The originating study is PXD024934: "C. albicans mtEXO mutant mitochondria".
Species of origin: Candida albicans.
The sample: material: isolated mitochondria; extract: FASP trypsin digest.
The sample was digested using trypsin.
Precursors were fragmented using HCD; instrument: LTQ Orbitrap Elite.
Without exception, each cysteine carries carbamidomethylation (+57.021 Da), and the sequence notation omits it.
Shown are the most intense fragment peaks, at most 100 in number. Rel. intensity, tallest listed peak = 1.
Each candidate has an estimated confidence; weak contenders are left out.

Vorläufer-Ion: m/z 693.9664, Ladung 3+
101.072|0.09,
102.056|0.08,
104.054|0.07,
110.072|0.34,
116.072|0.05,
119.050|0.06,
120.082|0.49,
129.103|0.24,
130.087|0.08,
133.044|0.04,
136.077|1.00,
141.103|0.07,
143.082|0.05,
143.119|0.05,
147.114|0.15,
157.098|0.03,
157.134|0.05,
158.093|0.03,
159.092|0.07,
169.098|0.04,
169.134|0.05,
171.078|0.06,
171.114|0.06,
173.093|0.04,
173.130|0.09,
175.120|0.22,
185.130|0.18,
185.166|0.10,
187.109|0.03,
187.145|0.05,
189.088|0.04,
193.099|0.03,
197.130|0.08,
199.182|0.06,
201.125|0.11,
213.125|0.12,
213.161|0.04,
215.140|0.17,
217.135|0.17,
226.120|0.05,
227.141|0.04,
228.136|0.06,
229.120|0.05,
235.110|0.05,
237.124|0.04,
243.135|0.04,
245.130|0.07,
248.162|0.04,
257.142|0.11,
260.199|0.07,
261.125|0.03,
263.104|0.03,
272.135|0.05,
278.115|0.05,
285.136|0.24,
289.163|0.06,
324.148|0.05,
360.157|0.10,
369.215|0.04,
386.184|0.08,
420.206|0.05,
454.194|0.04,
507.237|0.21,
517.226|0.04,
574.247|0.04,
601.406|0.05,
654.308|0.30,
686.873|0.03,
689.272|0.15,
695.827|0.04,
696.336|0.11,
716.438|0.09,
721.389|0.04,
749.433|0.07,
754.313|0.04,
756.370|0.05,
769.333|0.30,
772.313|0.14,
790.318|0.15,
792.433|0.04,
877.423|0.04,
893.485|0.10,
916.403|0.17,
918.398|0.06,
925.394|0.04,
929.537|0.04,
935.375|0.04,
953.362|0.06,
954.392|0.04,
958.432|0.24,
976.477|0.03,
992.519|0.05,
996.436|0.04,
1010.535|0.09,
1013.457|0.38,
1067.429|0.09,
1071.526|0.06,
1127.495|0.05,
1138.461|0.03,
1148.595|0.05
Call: HFTMGDTYNPFDFSMNR
Chance of being right: 0.99
Monoisotopic mass: 2078.8615 Da
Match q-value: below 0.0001
Protein: Small ribosomal subunit protein bS18m (CAALFM_C104370CA, Q59KY7)
Protein positions: 96-112
Measured neutral mass: 2078.877 Da
Order not fixed by the main ion series: H1-F2
Explained peaks:
mz,ion
136.077,imm(Y)
120.082,imm(F)
1013.457,y8
110.072,imm(H)
654.308,y5
769.333,y6
285.136,b2
175.120,y1
507.237,y4
217.135,PF-CO internal
916.403,y7
689.272,b6
790.318,b7
772.313,b7-H2O
257.142,a2
360.157,PFD internal
1067.429,b9
386.184,b3
104.054,imm(M)
245.130,PF internal
289.163,y2
1127.495,y9
278.115,YN internal
420.206,y3
235.110,FS internal
272.135,y2-NH3
517.226,b4
935.375,b8-H2O
996.436,y8-NH3
574.247,b5
263.104,FD internal
158.093,y1-NH3